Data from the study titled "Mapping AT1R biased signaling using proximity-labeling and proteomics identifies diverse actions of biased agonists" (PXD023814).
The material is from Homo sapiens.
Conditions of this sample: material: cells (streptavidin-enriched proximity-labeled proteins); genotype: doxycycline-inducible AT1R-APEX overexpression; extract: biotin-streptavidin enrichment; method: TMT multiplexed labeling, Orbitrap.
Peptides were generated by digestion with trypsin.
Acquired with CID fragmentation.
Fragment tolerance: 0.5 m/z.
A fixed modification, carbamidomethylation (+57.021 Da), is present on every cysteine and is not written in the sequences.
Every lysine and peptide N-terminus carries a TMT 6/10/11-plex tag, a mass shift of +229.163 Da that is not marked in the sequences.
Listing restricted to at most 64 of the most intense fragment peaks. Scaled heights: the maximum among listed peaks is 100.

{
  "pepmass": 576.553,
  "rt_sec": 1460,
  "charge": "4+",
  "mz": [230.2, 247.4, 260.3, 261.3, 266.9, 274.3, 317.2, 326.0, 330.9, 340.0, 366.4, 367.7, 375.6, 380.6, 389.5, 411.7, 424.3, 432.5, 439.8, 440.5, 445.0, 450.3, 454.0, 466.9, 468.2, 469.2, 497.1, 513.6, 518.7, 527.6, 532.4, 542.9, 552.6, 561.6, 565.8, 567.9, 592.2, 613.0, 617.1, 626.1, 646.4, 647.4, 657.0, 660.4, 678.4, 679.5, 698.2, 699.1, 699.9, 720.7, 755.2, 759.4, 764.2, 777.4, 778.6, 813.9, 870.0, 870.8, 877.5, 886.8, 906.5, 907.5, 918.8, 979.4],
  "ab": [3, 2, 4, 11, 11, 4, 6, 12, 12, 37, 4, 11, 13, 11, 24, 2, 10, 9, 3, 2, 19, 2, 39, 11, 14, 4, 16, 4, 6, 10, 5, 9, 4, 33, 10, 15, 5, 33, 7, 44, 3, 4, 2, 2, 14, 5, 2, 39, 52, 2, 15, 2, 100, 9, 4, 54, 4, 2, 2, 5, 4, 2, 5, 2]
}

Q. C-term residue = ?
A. Arginine [R].

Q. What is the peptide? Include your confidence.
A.
1) HTPLVEFEEEESDKR - 99%

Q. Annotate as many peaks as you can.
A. 266.9 is y2++, 340.0 is b4++, 367.7 is y4++, 389.5 is b5++, 432.5 is y5++, 454.0 is b6++, 466.9 is y9+++, 468.2 is b2, 469.2 is b2 isotope, 497.1 is y6++, 527.6 is b7++, 532.4 is y2, 542.9 is y11+++, 561.6 is y7++, 613.0 is y13+++, 626.1 is y8++, 647.4 is y3, 660.4 is b4-H2O, 678.4 is b4, 679.5 is b4 isotope, 699.1 is y9++, 764.2 is y10++, 777.4 is b5, 778.6 is b5 isotope, 813.9 is y11++, 870.0 is y12++, 906.5 is b6, 907.5 is b6 isotope

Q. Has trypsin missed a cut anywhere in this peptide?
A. Cleavage did not occur after K14; the total is 1.

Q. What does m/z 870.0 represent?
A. The m/z 870.0 peak is y12++, meaning the last 12 residues (LVEFEEEESDKR), charge 2+.

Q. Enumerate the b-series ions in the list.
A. b2, b4, b5, b6 and b7.